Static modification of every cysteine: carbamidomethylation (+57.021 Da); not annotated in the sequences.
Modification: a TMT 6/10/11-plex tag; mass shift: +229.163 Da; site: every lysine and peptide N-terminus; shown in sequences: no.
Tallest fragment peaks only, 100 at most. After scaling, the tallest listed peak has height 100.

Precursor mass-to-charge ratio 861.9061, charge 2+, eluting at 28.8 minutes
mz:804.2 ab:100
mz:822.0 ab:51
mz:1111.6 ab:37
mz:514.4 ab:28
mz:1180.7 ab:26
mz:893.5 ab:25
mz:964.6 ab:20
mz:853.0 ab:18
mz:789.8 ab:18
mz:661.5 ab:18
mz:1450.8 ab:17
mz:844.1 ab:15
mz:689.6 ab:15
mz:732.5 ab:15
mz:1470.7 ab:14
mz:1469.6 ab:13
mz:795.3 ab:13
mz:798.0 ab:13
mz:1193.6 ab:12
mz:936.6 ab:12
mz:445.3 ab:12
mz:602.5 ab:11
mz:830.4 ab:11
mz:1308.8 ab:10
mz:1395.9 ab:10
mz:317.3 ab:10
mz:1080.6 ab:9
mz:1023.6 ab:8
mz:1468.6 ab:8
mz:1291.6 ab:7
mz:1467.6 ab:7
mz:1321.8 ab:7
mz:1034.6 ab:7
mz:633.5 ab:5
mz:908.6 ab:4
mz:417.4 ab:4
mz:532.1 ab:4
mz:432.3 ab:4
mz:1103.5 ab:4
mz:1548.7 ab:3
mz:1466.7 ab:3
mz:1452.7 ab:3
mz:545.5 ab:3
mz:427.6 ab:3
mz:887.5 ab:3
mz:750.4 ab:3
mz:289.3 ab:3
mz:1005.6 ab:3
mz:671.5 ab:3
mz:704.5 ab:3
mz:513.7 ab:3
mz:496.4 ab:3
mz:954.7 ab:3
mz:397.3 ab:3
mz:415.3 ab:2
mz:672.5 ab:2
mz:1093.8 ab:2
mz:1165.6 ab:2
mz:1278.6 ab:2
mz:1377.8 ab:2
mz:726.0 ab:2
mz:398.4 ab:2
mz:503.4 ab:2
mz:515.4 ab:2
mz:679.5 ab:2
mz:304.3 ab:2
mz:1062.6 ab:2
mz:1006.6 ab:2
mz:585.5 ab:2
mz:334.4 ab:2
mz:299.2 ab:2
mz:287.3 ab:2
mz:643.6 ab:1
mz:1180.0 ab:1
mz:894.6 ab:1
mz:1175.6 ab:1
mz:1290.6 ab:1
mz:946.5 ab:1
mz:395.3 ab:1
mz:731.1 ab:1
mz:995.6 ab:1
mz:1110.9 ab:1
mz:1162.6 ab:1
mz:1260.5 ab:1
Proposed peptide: SQS(ph)FAGFSGLQER
Chance of being right: 0.98
Competing matches: none close
Modified residues: phosphorylation on S3
Theoretical neutral mass: 1721.7977 Da
Error: -0.0 ppm
Matched intensity: 52%
Backbone bonds with an ion: 12 of 12
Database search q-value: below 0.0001
Protein match: Rho family-interacting cell polarization regulator 2 (RIPOR2, Q9Y4F9)
Position in protein: 19-31
Protein's organism: Homo sapiens
Labelled peaks: a1 289.3, y2 304.3, b1 317.3, y3-NH3 415.3, a2 417.4, y3 432.3, b2 445.3, b3-H3PO4 514.4, b3-H3PO4 M+1 515.4, y4 545.5, y5 602.5, b4-H3PO4 661.5, y6-H2O 671.5, y6 689.6, b5-H3PO4 732.5, b5 830.4, precursor-H2O^2+ 853.0, b6 887.5, y8 893.5, y8 M+1 894.6, b7-H3PO4 936.6, y9 964.6, b8-H3PO4 1023.6, b7 1034.6, b9-H3PO4 1080.6, b8-H2O 1103.5, y10 1111.6, y11-H3PO4 1180.7, b10-H3PO4 1193.6, y11 1278.6, b10 1291.6, y12-H3PO4 1308.8, b11-H3PO4 1321.8, b12-H3PO4 1450.8, b12 1548.7

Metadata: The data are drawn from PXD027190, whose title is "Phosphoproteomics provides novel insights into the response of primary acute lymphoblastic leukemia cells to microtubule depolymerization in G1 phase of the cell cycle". Organism of origin: Homo sapiens. Recorded for this sample: strain: ALL-5 primary acute lymphoblastic leukemia cells; material: cells (G1 phase, elutriated); health: acute lymphoblastic leukemia; medium: Iscove's Modified Dulbecco's Medium with supplements; extract: phosphopeptide enriched (TiO2 and Fe-NTA). Proteolysis was carried out with trypsin. Source instrument: Orbitrap Fusion Lumos. Expect fragment mass errors of up to 0.5 m/z.